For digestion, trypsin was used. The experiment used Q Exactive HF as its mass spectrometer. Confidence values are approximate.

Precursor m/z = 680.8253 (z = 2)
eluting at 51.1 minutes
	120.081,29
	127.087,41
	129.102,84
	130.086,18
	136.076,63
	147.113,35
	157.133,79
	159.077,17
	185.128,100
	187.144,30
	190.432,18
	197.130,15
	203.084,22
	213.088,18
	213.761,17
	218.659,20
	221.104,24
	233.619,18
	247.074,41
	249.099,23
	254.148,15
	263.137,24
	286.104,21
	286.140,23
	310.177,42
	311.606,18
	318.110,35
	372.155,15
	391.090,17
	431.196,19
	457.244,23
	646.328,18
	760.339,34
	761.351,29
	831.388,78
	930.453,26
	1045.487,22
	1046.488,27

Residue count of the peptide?
12 residues.

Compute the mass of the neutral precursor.
Multiplying (m/z − 1.00728) by 2 gives a neutral mass of 1359.636 Da.

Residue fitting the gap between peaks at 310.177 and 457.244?
Peak-to-peak difference 147.067; matches phenylalanine (F), residue mass 147.068.

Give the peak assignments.
147.113 [y1] | 310.177 [y2] | 457.244 [y3] | 831.388 [y7] | 930.453 [y8] | 1045.487 [y9] | 185.128 [b2] | 431.196 [b4] | 129.102 [y1-H2O] | 130.086 [y1-NH3] | 157.133 [a2] | 159.077 [internal AS] | 203.084 [internal AM] | 247.074 [internal MD] | 286.140 [internal DVA] | 318.110 [internal AMD] | 120.081 [imm(F)] | 136.076 [imm(Y)] | 1046.488 [y9 iso1]

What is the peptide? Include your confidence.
{"IAMDVASSEFYK": 0.99}

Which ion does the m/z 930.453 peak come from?
m/z 930.453 is assigned as y8, that is, the last 8 residues (VASSEFYK), charge 1+.

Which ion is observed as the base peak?
What appears at m/z 185.128 is b2, namely the first 2 residues (IA), charge 1+.

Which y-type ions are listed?
y1, y2, y3, y7, y8 and y9.